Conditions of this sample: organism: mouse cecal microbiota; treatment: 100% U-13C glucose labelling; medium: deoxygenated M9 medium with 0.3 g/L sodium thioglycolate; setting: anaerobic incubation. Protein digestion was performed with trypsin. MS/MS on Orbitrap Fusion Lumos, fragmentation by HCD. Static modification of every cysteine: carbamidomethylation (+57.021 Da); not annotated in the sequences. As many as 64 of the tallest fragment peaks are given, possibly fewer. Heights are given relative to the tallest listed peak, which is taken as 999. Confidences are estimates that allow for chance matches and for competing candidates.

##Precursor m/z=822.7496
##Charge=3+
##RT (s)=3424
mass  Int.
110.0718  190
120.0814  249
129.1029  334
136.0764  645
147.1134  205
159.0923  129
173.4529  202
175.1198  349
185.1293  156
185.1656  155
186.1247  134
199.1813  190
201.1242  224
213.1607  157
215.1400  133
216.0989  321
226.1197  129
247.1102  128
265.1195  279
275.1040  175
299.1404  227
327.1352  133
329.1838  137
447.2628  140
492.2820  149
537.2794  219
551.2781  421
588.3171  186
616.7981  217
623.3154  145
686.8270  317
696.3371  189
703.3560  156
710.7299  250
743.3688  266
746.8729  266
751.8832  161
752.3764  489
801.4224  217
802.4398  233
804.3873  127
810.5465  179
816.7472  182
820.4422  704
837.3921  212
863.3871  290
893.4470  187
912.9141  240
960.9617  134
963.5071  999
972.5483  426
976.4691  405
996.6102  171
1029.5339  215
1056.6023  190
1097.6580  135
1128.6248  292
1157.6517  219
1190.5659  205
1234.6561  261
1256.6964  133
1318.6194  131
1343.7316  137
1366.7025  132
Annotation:
y1	175.1198
y8	963.5071
y11	1234.6561
y13²⁺	751.8832
b7	893.4470
b9²⁺	551.2781
b10²⁺	616.7981
b13²⁺	752.3764
b12-H2O²⁺	686.8270
b13-H2O²⁺	743.3688
prec-H2O³⁺	816.7472
imm H	110.0718
imm F	120.0814
imm Y	136.0764
Top hit: REDLEHLAHMGTLPGQFPYVR (high, 90%)
Modifications: none | Formula: C110H168N32O31S | Precursor error: -0.2 ppm | Matched intensity: 32% | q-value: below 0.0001 | Precursor neutral mass: 2465.227 Da | Stretches of unproven order: R1-L7, G11-L13, P14-V20